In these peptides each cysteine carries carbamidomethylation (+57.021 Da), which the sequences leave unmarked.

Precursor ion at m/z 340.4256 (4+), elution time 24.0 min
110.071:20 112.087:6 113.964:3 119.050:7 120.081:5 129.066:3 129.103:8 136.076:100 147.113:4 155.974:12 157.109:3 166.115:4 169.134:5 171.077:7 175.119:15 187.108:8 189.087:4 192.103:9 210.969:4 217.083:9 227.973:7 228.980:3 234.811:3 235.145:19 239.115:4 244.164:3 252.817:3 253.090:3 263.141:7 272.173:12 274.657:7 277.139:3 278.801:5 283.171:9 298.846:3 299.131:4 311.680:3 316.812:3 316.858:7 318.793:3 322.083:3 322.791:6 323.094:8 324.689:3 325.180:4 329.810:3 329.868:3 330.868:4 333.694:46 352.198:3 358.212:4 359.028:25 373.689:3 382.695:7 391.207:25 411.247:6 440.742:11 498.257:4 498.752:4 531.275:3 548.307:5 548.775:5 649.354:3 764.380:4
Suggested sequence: VYTDVN[Deamidated]THRPR (99%)
Modifications: deamidation on N6; Chemical formula: C58H91N19O19; Precursor mass error: -0.4 ppm; Bonds covered: 8 of 10; Protein: Casein kinase II subunit alpha (CSNK2A1, P33674); Protein positions: 11-21; Observed mass: 1357.673 Da; Order not shown by the fragments: V1-Y2, H8-R9
Ions assigned:
175.119  y1
272.173  y2
283.171  y4²⁺
333.694  y5²⁺
391.207  y6²⁺
440.742  y7²⁺
498.257  y8²⁺
548.775  y9²⁺
263.141  b2
157.109  y1-H2O
411.247  y3-NH3
548.307  y4-NH3
274.657  y4-NH3²⁺
649.354  y5-NH3
324.689  y5-H2O²⁺
325.180  y5-NH3²⁺
764.380  y6-NH3
382.695  y6-NH3²⁺
235.145  a2
189.087  int(TD-CO)
217.083  int(TD)
239.115  int(TH)
110.071  imm. H
112.087  imm. R-NH3
136.076  imm. Y

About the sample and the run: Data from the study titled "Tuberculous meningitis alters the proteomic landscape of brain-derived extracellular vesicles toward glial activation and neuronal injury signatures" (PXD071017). This sample is of Oryctolagus cuniculus origin. Sample details: material: brain-derived extracellular vesicles. The peptides result from digestion with trypsin. Instrument = Orbitrap Exploris 240.